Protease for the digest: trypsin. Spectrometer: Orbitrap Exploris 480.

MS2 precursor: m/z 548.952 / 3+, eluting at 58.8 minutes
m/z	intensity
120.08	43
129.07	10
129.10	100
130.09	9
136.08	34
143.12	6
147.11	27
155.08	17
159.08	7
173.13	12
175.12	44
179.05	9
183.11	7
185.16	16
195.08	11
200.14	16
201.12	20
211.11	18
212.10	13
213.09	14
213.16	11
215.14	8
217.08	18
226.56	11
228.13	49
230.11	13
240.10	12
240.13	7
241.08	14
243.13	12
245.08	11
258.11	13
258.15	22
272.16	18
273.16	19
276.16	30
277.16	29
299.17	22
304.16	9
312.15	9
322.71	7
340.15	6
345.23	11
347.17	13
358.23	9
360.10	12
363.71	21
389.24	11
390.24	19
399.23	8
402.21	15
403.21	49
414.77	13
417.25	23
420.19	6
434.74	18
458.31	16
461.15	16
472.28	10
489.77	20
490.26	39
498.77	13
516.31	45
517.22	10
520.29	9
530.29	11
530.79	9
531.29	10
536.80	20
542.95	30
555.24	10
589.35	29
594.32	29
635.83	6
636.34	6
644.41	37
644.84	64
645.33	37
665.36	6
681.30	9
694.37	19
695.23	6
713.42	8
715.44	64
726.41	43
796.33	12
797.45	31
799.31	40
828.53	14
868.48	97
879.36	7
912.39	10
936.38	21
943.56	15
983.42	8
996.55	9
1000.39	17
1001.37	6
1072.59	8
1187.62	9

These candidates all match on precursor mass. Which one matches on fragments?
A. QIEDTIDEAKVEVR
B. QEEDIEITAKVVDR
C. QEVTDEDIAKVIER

C - QEVTDEDIAKVIER. Totals of matched b and y ions: 1 for A, 3 for B and 19 for C.

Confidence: confident, 99%
Identified fragments:
y1 +R	175.12
y2 +E	304.16
y3 +I	417.25
y4 +V	516.31
y5 +K	644.41
y5^2+	322.71
y6 +A	715.44
y6^2+	358.23
y7 +I	828.53
y7^2+	414.77
y8 +D	943.56
y8^2+	472.28
y9 +E	1072.59
y9^2+	536.80
y10 +D	1187.62
y10^2+	594.32
y11^2+ +T	644.84
y12^2+ +V	694.37
b2 +QE	258.11
y11-H2O^2+	635.83
b2-H2O	240.10
b2-NH3	241.08
b3-NH3	340.15
b5-H2O	555.24
b7-H2O	799.31
b8-H2O	912.39
a2	230.11
prec-H2O^3+	542.95
DED internal	360.10
TDED internal	461.15
y11-H2O^2+ isotope	636.34